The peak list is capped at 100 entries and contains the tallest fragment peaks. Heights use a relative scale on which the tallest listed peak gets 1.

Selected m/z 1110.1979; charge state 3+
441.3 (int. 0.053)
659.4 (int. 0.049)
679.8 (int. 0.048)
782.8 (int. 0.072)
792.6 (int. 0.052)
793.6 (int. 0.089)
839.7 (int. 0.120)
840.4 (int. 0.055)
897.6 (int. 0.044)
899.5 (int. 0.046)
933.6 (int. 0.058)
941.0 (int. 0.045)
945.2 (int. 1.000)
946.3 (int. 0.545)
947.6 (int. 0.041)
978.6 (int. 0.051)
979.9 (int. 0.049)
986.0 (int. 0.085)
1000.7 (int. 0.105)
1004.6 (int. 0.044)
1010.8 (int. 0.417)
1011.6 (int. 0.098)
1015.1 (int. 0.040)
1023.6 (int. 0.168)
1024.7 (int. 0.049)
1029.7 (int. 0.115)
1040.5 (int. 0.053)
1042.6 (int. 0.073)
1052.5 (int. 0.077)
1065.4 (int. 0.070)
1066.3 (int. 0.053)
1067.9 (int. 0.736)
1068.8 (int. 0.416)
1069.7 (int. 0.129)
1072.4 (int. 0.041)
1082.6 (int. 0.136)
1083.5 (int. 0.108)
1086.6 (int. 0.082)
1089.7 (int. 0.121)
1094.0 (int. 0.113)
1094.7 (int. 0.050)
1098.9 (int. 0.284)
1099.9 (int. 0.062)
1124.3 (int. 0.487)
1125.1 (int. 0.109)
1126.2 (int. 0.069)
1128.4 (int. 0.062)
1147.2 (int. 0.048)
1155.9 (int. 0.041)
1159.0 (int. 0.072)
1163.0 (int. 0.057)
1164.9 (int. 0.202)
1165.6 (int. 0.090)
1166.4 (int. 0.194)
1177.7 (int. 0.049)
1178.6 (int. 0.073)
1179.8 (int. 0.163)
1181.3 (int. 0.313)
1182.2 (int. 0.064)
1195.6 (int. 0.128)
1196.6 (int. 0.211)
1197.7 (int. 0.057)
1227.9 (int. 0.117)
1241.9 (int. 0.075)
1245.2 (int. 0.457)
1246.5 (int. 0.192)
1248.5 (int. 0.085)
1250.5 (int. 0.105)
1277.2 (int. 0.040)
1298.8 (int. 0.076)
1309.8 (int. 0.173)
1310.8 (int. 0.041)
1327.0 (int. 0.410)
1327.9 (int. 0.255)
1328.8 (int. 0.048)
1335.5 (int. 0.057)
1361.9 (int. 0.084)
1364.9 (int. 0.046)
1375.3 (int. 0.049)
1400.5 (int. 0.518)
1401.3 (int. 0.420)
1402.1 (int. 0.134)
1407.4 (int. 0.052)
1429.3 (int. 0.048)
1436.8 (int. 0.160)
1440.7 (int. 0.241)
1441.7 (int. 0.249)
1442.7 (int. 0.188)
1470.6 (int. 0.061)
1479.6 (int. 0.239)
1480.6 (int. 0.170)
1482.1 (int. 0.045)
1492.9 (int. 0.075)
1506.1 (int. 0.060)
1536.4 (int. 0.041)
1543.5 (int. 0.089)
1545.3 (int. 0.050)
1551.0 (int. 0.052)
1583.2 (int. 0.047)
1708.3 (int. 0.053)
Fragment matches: 792.6: y7; 839.7: y14 2+; 945.2: y16 2+; 1010.8: y17 2+; 1067.9: y18 2+; 1124.3: y19 2+; 1245.2: y21 2+; 1327.0: y22 2+; 1400.5: y23 2+; 1479.6: y25 2+; 1543.5: y26 2+; 840.4: b7; 1082.6: b9; 1195.6: b10; 1309.8: b11; 1440.7: b12; 441.3: b4-H2O; 659.4: b6-H2O; 1178.6: b10-NH3; 1083.5: b9 M+1; 1310.8: b11 M+1; 1441.7: b12 M+1
Call: DQQSAFYEILNMPNLN[Deamidated]EEQRN[Deamidated]GFIQSLK
Assignment confidence: doubtful, 25%
Alternative assignments: DQQSAFYEILNMPNLNEEQRN[Deamidated]GFIQ[Deamidated]SLK [doubtful, 25%]; DQQSAFYEILNMPNLNEEQ[Deamidated]RN[Deamidated]GFIQSLK [doubtful, 20%]; DQQSAFYEILNMPN[Deamidated]LNEEQRN[Deamidated]GFIQSLK [doubtful, 5%]
The peaks do not settle the modification site.
Precursor neutral mass: 3327.572 Da

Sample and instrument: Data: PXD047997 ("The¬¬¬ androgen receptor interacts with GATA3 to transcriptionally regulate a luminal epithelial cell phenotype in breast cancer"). Species: Homo sapiens. Experimental condition: material: breast cancer cell line chromatin; extract: chromatin immunoprecipitation (RIME). Proteolysis: trypsin. How were the spectra acquired? On LTQ Orbitrap Velos, using CID. Low-resolution MS/MS; allow 0.5 m/z on fragment masses.